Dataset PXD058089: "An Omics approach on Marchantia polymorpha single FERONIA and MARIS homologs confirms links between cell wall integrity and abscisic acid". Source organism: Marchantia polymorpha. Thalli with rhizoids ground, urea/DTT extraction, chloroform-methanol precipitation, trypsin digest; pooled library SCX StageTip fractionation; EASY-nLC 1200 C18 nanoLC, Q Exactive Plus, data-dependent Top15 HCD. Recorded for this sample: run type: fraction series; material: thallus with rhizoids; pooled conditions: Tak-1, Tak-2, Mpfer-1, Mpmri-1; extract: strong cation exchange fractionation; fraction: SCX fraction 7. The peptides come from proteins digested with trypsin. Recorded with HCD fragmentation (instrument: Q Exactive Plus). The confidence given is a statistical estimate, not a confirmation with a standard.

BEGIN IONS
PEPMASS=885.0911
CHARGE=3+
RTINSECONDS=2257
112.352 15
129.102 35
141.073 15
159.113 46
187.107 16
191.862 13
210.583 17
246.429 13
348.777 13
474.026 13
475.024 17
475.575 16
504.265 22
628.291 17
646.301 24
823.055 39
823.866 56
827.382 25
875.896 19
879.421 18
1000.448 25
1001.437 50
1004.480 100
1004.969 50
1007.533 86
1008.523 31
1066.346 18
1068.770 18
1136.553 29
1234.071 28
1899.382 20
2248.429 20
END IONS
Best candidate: SVSDKEPEESTAEKEPVEVHAAER (60%)
Measured neutral mass: 2652.251 Da
Explained peaks: 159.113 (a2+); 187.107 (b2+); 504.265 (y9++); 628.291 (b6-H2O+); 646.301 (b6+); 823.055 (y22+++); 823.866 (b15++); 1001.437 (b9+); 1004.480 (y18++); 1007.533 (y9+); 1136.553 (y10+); 1234.071 (y22++)